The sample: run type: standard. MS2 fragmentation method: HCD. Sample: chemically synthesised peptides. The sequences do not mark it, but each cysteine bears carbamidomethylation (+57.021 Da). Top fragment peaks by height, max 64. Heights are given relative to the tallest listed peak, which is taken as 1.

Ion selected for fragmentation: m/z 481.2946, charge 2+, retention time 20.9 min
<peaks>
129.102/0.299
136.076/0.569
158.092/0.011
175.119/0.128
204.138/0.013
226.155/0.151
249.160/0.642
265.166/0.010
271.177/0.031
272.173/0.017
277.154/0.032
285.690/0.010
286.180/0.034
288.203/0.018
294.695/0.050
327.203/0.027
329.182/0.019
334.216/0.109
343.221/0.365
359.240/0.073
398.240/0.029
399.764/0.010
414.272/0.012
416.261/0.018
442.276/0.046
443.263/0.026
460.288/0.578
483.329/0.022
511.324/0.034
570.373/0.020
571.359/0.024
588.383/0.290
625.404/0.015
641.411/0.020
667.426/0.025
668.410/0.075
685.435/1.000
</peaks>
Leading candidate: YIPKTAIR
How sure: 99%
Modified residues: none
Monoisotopic mass: 960.5757 Da
Mass error: -1.0 ppm
Cleavages seen: 7 of 7
Residues whose order the peaks leave open: none
Marked peaks:
| m/z | ion |
|---|---|
| 136.076 | Imm-Y |
| 158.092 | y1-NH3 |
| 175.119 | y1 |
| 226.155 | internal PK |
| 249.160 | a2 |
| 271.177 | y2-NH3 |
| 277.154 | b2 |
| 285.690 | y5-H2O^2+ |
| 286.180 | y5-NH3^2+ |
| 288.203 | y2 |
| 294.695 | y5^2+ |
| 327.203 | internal PKT |
| 329.182 | b6-NH3^2+ |
| 334.216 | y6-H2O^2+ |
| 343.221 | y6^2+ |
| 359.240 | y3 |
| 398.240 | internal PKTA |
| 399.764 | y7^2+ |
| 414.272 | internal KTAI |
| 442.276 | y4-H2O |
| 443.263 | y4-NH3 |
| 460.288 | y4 |
| 511.324 | internal PKTAI |
| 570.373 | y5-H2O |
| 571.359 | y5-NH3 |
| 588.383 | y5 |
| 667.426 | y6-H2O |
| 668.410 | y6-NH3 |
| 685.435 | y6 |